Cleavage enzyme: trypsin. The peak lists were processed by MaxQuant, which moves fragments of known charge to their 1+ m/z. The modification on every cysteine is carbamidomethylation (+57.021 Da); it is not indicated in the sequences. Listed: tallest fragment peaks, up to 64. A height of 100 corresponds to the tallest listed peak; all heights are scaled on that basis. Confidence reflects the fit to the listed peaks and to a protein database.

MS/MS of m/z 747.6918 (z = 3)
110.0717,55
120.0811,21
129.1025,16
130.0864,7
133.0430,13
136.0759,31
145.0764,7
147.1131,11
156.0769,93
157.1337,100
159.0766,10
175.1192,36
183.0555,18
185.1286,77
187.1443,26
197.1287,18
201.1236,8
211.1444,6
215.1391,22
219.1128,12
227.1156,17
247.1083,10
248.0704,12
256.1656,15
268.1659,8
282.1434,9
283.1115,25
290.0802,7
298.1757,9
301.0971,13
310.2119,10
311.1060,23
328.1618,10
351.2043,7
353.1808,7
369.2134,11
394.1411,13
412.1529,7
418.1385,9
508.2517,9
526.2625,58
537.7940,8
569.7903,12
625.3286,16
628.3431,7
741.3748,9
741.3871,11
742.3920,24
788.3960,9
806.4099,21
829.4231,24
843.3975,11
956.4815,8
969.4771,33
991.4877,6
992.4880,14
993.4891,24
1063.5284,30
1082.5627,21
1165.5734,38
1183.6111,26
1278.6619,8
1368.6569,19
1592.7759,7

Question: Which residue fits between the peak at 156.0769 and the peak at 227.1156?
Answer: Delta = 71.0387; match: alanine (A) (residue mass 71.0371).

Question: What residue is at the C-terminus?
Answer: H, that is, histidine.

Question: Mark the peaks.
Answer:
y1 156.0769
y2 227.1156
y3 328.1618
y5 526.2625
y6 625.3286
y7 788.3960
y12 1368.6569
y13 2+ 741.3748
b2 185.1286
b3 256.1656
y5-H2O 508.2517
y14-NH3 1592.7759
a2 157.1337
internal-AS 159.0766
internal-VP 197.1287
internal-LS 201.1236
internal-SC 248.0704
internal-CE 290.0802
internal-VPT 298.1757
internal-CEQ 418.1385
immonium H 110.0717
immonium C(cam) 133.0430
immonium Y 136.0759

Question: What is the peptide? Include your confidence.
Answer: ALASCEQLSELNHYVPTTAH, almost certain

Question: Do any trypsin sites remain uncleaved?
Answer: Missed cleavages: none.

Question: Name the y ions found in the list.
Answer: y1, y2, y3, y5, y6, y7, y12 and y13.

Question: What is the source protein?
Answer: E1 ubiquitin-activating enzyme (LOC118269427, A0A2H1X2R9, Spodoptera frugiperda), residues 121 to 140.